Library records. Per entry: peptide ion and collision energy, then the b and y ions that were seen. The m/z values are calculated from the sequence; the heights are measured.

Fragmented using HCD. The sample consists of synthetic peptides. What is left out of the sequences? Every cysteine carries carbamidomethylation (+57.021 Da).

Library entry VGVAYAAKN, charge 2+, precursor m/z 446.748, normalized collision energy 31
157.10 84 b2
256.17 60 b3
332.19 96 y3
403.23 77 y4
566.29 91 y5
637.33 100 y6
793.42 68 y8

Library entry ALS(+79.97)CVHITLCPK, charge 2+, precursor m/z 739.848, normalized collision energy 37
147.11 39 y1
185.13 7 b2
244.17 100 y2
404.20 27 y3
434.74 14 y7 2+
517.28 7 y4
618.33 35 y5
731.41 29 y6
868.47 36 y7
967.54 9 y8
1127.57 7 y9

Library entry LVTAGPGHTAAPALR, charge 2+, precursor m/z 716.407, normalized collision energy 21
175.12 9 y1
213.16 5 b2
314.21 8 b3
385.24 6 b4
418.74 4 y8 2+
442.27 14 b5
456.29 20 y4
495.78 30 y10 2+
524.29 44 y11 2+
527.33 10 y5
559.81 26 y12 2+
598.37 12 y6
610.33 100 y13 2+
699.41 21 y7
733.40 13 b8
834.45 8 b9
836.47 8 y8
976.52 21 b11
990.55 36 y10
1047.57 31 y11
1219.65 10 y13
1257.69 12 b14

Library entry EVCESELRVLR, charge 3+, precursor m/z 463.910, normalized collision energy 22
229.12 4 b2
328.73 7 y5 2+
393.25 6 y6 2+
436.77 42 y7 2+
501.29 63 y8 2+
581.31 100 y9 2+
630.84 2 y10 2+

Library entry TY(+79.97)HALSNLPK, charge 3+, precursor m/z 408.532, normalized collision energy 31
147.11 24 y1
241.58 7 b3 2+
244.17 100 y2
277.09 3 b4 2+
333.64 2 b5 2+
345.08 1 b2
357.25 11 y3
440.26 2 y8 2+
471.29 8 y4
482.14 59 b3
553.18 37 b4
558.32 31 y5
561.77 9 y9 2+
666.26 10 b5
671.41 5 y6
742.45 2 y7
753.30 2 b6
867.34 11 b7

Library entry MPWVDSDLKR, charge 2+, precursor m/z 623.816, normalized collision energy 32
175.12 17 y1
229.10 11 b2
303.21 1 y2
415.18 26 b3
416.30 15 y3
416.73 1 y7 2+
509.77 18 y8 2+
514.25 5 b4
531.32 2 y4
558.30 100 y9 2+
618.36 27 y5
629.28 4 b5
733.38 57 y6
831.33 2 b7
832.45 66 y7
1018.53 56 y8
1115.58 20 y9

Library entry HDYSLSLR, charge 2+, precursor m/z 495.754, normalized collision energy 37
175.12 49 y1
253.09 90 b2
288.20 6 y2
375.24 11 y3
416.16 5 b3
488.32 10 y4
503.19 4 b4
575.35 32 y5
616.27 2 b5
738.41 100 y6
853.44 96 y7